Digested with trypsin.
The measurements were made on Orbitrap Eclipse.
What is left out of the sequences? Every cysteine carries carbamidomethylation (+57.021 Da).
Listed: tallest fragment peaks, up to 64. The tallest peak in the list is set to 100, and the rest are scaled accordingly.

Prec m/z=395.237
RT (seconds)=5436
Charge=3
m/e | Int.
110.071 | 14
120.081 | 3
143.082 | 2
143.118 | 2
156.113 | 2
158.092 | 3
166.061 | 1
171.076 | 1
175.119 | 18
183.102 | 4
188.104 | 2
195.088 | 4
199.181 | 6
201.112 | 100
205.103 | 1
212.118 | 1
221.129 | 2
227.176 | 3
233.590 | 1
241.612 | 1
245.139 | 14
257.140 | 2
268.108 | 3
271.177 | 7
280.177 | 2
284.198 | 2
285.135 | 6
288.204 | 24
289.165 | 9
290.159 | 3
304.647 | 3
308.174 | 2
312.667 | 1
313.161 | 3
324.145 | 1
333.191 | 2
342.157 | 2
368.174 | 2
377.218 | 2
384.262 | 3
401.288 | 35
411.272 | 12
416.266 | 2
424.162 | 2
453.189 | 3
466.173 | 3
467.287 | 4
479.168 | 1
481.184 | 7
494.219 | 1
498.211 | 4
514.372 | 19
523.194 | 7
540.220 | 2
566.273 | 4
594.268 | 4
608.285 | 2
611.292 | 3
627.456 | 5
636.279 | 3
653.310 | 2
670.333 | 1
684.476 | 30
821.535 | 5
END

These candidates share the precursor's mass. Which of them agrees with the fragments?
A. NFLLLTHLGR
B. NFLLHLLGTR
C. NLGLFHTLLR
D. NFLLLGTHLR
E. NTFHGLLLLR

E, sequence NTFHGLLLLR.

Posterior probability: 0.99
Annotation: [(110.071, "imm H"), (120.081, "imm F"), (158.092, "y1-NH3"), (175.119, "y1"), (188.104, "a2"), (195.088, "internal HG"), (199.181, "internal LL-CO"), (227.176, "internal LL"), (241.612, "b4-H2O++"), (257.140, "internal FH-CO"), (271.177, "y2-NH3"), (284.198, "internal GLL"), (285.135, "internal FH"), (288.204, "y2"), (308.174, "internal HGL"), (342.157, "internal FHG"), (384.262, "y3-NH3"), (401.288, "y3"), (411.272, "y7++"), (514.372, "y4"), (540.220, "b5-NH3"), (627.456, "y5"), (653.310, "b6-NH3"), (670.333, "b6"), (684.476, "y6"), (821.535, "y7")]